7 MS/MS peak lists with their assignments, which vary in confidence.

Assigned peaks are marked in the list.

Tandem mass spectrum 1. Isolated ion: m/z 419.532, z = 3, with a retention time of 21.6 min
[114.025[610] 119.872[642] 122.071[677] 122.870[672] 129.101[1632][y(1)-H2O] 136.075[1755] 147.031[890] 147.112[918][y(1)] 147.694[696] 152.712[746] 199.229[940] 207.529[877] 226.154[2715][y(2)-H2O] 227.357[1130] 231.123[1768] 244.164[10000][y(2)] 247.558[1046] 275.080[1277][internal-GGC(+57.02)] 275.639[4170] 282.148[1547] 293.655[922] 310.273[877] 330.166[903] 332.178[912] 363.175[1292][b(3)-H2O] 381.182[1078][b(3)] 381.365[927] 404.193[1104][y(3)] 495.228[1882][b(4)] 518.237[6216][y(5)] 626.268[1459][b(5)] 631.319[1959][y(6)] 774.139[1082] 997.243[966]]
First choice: DKHNMLGGC(+57.02)PK (prob. 0.99)
PTMs: carbamidomethylation on C9
Elemental formula: C51H85N17O16S2
Protein's organism: Schistosoma japonicum
Observed mass: 1255.574 Da

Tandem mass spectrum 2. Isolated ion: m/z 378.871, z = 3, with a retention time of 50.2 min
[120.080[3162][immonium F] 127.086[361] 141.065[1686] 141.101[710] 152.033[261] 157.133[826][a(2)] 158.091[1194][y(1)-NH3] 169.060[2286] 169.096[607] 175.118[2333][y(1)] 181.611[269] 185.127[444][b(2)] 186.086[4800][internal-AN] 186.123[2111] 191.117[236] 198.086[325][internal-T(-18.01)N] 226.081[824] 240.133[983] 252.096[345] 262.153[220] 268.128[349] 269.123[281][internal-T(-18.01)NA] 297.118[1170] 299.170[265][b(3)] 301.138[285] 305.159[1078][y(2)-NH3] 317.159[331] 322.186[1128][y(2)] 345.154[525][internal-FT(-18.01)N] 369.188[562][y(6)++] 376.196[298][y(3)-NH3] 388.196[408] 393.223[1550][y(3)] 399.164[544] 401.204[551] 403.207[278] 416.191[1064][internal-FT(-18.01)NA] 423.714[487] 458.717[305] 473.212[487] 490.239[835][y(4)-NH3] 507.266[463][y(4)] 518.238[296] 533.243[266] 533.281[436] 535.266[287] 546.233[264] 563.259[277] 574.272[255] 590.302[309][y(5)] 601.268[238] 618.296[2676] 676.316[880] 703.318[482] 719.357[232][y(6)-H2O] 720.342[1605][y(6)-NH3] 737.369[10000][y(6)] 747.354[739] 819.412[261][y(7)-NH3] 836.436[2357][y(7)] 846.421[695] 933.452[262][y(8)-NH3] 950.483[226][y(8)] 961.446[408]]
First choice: IANVFT(-18.01)NAFR (prob. 0.90)
PTMs: dehydration on T6
Elemental formula: C53H79N15O13
Protein's organism: Mus musculus
Observed mass: 1133.591 Da

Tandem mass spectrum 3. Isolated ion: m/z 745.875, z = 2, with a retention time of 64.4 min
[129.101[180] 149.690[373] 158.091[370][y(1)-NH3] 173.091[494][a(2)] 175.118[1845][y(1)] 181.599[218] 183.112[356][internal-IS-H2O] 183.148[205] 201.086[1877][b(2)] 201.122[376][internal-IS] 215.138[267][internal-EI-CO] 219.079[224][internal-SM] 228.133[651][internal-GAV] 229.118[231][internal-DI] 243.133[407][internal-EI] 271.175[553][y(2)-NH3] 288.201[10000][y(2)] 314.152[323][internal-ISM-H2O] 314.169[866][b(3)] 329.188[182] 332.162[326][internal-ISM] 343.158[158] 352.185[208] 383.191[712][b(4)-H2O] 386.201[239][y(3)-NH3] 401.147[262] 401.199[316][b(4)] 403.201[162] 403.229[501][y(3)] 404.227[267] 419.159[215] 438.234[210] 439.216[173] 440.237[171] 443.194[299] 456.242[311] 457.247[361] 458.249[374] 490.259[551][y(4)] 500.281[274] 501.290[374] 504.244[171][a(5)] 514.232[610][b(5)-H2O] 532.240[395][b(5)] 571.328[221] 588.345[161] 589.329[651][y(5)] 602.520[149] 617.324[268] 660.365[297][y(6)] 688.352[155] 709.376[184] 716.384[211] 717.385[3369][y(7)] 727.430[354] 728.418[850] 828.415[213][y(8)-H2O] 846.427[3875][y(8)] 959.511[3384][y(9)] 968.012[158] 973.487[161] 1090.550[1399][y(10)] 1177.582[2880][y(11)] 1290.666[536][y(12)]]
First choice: AEISMLEGAVSDIR (prob. 0.75); alternatively something unlisted (prob. 0.25)
Observed mass: 1489.735 Da

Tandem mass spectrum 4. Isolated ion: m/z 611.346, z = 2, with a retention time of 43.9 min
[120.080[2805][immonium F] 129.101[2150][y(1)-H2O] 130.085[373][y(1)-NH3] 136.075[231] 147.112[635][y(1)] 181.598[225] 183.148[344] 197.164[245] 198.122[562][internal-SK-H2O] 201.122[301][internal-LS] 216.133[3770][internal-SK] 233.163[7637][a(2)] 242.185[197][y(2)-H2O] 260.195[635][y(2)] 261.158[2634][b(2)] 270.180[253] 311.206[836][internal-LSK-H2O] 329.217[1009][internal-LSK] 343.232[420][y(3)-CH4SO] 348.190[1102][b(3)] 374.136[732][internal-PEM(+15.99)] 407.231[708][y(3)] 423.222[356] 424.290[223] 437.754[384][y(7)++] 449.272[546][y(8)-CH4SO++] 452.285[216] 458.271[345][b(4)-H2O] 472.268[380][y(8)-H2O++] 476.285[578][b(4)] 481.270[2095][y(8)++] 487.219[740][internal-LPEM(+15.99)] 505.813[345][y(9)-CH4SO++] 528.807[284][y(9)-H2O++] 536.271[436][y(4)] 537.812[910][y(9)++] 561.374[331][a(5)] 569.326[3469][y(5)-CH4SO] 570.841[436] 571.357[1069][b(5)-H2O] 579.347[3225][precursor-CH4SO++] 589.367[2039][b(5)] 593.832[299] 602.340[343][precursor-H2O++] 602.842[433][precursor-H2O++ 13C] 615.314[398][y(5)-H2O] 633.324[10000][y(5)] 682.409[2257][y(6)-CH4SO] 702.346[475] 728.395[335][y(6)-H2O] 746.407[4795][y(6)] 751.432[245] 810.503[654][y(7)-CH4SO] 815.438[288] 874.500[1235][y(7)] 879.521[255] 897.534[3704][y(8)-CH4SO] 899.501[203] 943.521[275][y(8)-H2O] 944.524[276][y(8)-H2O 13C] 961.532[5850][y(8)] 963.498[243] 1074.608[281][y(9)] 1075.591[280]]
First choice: FLSKLPEM(+15.99)LK (prob. 0.99)
PTMs: oxidation on M8
Elemental formula: C57H96N12O15S
Protein's organism: Schistosoma japonicum
Observed mass: 1220.677 Da

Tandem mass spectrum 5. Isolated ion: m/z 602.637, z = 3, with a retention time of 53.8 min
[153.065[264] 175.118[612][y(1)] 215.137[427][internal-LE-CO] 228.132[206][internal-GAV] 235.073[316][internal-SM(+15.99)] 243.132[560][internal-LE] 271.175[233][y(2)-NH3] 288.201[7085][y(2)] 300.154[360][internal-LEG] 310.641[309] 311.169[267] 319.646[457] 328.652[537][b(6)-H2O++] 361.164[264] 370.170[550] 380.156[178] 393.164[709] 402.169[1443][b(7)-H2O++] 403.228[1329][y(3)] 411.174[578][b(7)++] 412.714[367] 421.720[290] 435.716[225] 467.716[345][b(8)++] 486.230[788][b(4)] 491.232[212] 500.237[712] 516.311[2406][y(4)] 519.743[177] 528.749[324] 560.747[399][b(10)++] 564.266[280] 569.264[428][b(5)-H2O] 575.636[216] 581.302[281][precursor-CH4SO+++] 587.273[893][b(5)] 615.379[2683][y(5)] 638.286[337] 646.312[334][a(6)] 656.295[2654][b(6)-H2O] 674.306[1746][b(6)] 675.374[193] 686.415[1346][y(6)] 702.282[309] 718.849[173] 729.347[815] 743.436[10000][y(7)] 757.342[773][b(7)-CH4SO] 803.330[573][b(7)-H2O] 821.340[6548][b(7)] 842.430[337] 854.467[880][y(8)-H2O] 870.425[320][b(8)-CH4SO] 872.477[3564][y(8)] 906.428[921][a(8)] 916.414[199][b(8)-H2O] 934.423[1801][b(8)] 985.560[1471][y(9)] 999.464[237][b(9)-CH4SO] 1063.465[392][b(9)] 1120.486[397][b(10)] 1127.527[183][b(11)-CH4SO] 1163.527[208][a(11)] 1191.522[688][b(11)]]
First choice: ERAETSM(+15.99)LEGAVLDIR (prob. 0.75); alternatively something unlisted (prob. 0.25)
Observed mass: 1804.889 Da

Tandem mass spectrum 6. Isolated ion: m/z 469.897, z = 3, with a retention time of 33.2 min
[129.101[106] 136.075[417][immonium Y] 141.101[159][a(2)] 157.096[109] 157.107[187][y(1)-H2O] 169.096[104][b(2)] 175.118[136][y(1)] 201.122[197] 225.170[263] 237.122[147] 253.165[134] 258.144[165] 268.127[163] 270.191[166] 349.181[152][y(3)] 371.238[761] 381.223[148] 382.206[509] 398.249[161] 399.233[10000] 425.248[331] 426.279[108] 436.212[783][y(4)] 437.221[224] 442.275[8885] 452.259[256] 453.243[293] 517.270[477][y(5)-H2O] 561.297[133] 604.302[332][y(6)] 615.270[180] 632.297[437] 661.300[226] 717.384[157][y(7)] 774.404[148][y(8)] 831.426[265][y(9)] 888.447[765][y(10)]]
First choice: APSTYGGGLS(-18.01)VSSSR (prob. 0.25); alternatively APSTYGGGLSVS(-18.01)SSR (prob. 0.05); alternatively something unlisted (prob. 0.70)
Observed mass: 1406.669 Da

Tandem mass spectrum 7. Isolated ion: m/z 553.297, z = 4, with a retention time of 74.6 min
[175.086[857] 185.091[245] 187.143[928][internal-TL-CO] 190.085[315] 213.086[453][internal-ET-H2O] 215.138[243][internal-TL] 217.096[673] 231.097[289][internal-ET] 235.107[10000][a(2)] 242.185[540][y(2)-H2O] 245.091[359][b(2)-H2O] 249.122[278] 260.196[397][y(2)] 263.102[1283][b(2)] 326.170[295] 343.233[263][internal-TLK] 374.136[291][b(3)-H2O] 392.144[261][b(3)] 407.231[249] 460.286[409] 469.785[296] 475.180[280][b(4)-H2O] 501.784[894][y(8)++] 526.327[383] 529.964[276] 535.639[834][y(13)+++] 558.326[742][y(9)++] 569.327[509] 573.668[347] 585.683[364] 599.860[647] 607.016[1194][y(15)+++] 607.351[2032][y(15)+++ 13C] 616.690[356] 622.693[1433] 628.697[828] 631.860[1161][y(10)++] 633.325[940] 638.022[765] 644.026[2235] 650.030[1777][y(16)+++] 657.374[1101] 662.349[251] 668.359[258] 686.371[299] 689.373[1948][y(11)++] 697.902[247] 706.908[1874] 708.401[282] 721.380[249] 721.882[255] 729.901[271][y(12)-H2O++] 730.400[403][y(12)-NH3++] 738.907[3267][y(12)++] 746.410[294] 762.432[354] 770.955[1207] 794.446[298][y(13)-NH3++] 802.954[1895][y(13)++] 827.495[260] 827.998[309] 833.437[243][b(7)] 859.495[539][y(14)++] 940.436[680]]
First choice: DFETLKVDFLSK(+57.02)LPEMLK (prob. 0.55); alternatively DFETLKVDFLSKLPEM(+57.02)LK (prob. 0.10); alternatively DFETLKVDFLSKLPE(+57.02)MLK (prob. 0.10); alternatively something unlisted (prob. 0.25)
Observed mass: 2209.159 Da

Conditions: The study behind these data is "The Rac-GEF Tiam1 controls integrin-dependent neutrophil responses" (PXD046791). Source species: Mus musculus. The sample: material: neutrophils; treatment: fMLP; bait GST-Rac1-G15A; extract: GST-Rac1-G15A pull-down, high-pH reversed-phase fractions. Proteins were proteolysed with trypsin. The spectra come from Orbitrap Fusion Lumos, and fragmentation was by HCD.